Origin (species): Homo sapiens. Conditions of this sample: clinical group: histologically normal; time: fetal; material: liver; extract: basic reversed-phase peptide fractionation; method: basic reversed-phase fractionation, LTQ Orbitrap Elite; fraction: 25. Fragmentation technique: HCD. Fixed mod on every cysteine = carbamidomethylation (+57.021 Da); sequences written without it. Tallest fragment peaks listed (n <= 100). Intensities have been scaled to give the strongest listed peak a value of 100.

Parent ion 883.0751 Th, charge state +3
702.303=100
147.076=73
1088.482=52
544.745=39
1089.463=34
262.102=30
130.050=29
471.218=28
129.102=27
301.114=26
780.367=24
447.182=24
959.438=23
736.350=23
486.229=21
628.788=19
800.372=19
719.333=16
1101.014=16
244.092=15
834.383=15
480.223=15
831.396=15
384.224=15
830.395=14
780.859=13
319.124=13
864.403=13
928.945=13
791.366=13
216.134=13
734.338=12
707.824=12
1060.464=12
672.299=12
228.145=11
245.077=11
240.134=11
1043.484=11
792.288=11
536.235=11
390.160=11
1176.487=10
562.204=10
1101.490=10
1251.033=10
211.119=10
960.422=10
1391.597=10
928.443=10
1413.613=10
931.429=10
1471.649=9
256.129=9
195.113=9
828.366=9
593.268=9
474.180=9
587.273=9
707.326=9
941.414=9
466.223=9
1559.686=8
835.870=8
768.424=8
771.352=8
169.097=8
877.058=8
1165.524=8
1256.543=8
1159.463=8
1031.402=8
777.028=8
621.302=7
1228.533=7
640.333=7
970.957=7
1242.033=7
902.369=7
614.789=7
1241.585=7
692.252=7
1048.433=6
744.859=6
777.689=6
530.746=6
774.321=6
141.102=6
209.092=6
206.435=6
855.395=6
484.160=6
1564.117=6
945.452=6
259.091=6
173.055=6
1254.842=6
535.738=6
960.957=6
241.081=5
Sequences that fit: {"AREETDKEEPASKQQKTEN[Deamidated]GAGDQ": "99%"}
Modified residues: deamidation on N19
Elemental formula: C105H171N33O47
Theoretical neutral mass: 2646.2005 Da
From protein: Lupus La protein (SSB, P05455)
Residues: 385-408
Taxon: Homo sapiens
Observed mass: 2646.203 Da
Marked peaks:
702.303 b6
147.076 y1
1088.482 b9
544.745 b9++
262.102 y2
130.050 y1-NH3
471.218 b8-H2O++
301.114 y3-H2O
780.367 y15++
447.182 y5
959.438 b8
736.350 b13++
486.229 b4
628.788 b11++
800.372 b14++
1101.014 b19++
244.092 y2-H2O
480.223 b8++
831.396 b7 iso1
384.224 internal PASK
830.395 b7
319.124 y3
864.403 b15++
928.945 b16++ iso1
791.366 b14-H2O++
216.134 internal SK
672.299 b12++
228.145 b2
245.077 y2-NH3
1043.484 b18++
792.288 y8
536.235 b9-NH3++
390.160 y4
562.204 y6
211.119 b2-NH3
928.443 b16++
256.129 internal PAS
593.268 b10++
587.273 b5
941.414 b8-H2O
835.870 y16-H2O++
771.352 y15-H2O++
169.097 internal PA
877.058 precursor-H2O+++
1159.463 y11-NH3
640.333 internal PASKQQ
902.369 y9-H2O
1048.433 y10
141.102 internal PA-CO
855.395 b15-H2O++
259.091 internal EE
173.055 internal N[Deamidated]G
535.738 b9-H2O++
241.081 internal EE-H2O